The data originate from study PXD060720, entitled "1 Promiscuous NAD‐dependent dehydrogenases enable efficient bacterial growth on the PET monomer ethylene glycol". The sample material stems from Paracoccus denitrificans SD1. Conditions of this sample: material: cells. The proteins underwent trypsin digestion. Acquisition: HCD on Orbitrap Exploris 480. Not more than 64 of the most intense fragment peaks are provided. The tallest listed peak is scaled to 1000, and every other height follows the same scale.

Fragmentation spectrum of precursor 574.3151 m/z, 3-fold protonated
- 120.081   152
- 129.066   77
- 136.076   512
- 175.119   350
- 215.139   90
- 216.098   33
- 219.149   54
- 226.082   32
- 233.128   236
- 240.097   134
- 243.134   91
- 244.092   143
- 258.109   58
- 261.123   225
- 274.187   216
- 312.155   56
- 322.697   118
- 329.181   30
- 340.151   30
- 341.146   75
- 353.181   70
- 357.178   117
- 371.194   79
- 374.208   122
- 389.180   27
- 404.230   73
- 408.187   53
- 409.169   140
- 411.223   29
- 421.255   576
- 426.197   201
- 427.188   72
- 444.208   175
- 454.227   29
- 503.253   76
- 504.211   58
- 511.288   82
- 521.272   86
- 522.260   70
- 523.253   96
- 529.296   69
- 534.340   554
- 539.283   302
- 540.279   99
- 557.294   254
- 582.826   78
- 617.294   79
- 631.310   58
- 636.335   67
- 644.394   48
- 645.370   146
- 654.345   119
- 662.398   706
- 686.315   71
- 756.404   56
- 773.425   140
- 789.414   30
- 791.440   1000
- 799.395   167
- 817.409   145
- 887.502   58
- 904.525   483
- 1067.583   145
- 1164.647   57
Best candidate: QDISLPYLEQLFVR (99%)
Chemical formula: C80H125N19O23
Monoisotopic mass: 1719.9196 Da
Bonds covered: 12 of 13
Protein's organism: Paracoccus denitrificans
Neutral mass: 1719.923 Da
Peaks accounted for: F immonium (120.08) | Y immonium (136.08) | y1 (175.12) | LE-28 internal (215.14) | a2 (216.10) | b2-18 (226.08) | PY-28 internal (233.13) | EQ-18 internal (240.10) | LE internal (243.13) | b2 (244.09) | EQ internal (258.11) | PY internal (261.12) | y2 (274.19) | a3 (329.18) | b3-17 (340.15) | LEQ-18 internal (353.18) | b3 (357.18) | LEQ internal (371.19) | LPY internal (374.21) | y3-17 (404.23) | y3 (421.26) | b4-18 (426.20) | b4 (444.21) | PYLE internal (503.25) | a5 (529.30) | y4 (534.34) | b5-18 (539.28) | b5 (557.29) | y9(2+) (582.83) | PYLEQ internal (631.31) | b6-18 (636.34) | y5-17 (645.37) | b6 (654.35) | y5 (662.40) | y6-18 (773.43) | a7 (789.41) | y6 (791.44) | b7-18 (799.40) | b7 (817.41) | y7-17 (887.50) | y7 (904.53) | y8 (1067.58) | y9 (1164.65)